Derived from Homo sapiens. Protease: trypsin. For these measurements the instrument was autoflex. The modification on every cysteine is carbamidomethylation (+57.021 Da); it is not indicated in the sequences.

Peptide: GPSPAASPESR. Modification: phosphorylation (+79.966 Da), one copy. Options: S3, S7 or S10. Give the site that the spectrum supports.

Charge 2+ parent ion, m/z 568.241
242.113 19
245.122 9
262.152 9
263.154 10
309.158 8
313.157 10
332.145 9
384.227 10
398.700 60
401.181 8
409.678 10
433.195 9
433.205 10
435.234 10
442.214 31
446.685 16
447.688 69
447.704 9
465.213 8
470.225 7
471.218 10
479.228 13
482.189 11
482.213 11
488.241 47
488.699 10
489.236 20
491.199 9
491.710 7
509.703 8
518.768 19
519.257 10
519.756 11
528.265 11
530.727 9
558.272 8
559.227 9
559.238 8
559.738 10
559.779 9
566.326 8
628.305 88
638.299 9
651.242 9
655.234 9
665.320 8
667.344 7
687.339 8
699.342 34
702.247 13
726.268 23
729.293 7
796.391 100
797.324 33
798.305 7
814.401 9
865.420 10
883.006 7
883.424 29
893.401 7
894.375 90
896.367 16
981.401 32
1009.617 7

S7 is the modified position, so the peptide reads GPSPAAS[Phospho]PESR. It is S7, and not S10, that fits y2 at 262.152 and y4 at 488.241. S7, not S3, is consistent with y8^2+ at 447.688, y7 at 797.324 and y8 at 894.375.

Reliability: 99%
Peak annotations: y2 262.152, y4 488.241, y5 655.234, y6 726.268, y7 797.324, y8 894.375, y8^2+ 447.688, y9 981.401, y9^2+ 491.199, b3 242.113, y2-17 245.122, y4-17 471.218, y6-98 628.305, y7-98 699.342, y8-98 796.391, y8-98^2+ 398.700, y9-98 883.424, y9-98^2+ 442.214, y10-18^2+ 530.727, precursor-98^2+ 519.257, precursor-18^2+ 559.238, precursor-17^2+ 559.738, precursor-98^2+ M+1 519.756